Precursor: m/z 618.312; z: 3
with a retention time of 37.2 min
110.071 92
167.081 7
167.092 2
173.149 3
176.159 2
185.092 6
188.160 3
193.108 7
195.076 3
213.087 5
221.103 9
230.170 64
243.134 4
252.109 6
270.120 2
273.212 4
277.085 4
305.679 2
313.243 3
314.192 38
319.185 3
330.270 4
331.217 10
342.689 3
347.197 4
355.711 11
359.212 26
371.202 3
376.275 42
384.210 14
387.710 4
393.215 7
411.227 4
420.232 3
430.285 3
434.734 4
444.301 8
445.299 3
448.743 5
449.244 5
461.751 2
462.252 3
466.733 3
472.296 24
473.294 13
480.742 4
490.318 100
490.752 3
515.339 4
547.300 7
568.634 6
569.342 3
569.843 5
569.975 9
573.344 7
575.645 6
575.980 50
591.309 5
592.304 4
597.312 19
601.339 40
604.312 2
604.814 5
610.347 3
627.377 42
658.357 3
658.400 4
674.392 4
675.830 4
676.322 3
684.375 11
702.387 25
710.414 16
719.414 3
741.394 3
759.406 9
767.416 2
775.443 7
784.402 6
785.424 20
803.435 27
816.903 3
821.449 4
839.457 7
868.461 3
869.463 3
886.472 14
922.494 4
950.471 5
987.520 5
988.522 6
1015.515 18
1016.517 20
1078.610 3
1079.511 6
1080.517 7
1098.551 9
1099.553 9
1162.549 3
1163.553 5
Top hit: [TMT6plex]-EIETTM[Oxidation]EM[Oxidation]HNK[TMT6plex] (confidence 0.99)
PTMs: a TMT 6/10/11-plex tag on the N-terminus, oxidation on M6, oxidation on M8 and a TMT 6/10/11-plex tag on K11; Chemical formula: C71[13C]8H131N17[15N]2O27S2; Explained intensity: 67%; Bond coverage: 10 of 10; Observed mass: 1851.914 Da; Residues whose order the peaks leave open: none
Identified fragments: 110.071 -> imm. H, 230.170 -> cleaved tag, 243.134 -> int(IE), 252.109 -> int(HN), 277.085 -> int(M[Oxidation]E), 305.679 -> y3-17^2, 314.192 -> y3^2, 331.217 -> a1, 355.711 -> y4-64^2, 359.212 -> b1, 376.275 -> y1, 387.710 -> y4^2, 444.301 -> a2, 472.296 -> b2, 473.294 -> y2-17, 490.318 -> y2, 573.344 -> a3, 601.339 -> b3, 610.347 -> y3-17, 627.377 -> y3, 674.392 -> a4, 684.375 -> b4-18, 702.387 -> b4, 710.414 -> y4-64, 775.443 -> a5, 785.424 -> b5-18, 803.435 -> b5, 839.457 -> y5-64, 886.472 -> b6-64, 950.471 -> b6, 1015.515 -> b7-64, 1016.517 -> b7-64 M+1, 1079.511 -> b7, 1080.517 -> b7 M+1, 1162.549 -> b8-64

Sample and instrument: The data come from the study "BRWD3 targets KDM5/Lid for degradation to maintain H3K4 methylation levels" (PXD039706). Organism(s): Drosophila melanogaster. Experimental condition: material: embryos; time: 18-24 h after egg laying; extract: anti-HA immunoprecipitation; mixed conditions: BRWD3-HA IP and Oregon-R control IP, 3 replicates each. Digestion: trypsin. The spectra come from Orbitrap Fusion, and fragmentation was by HCD.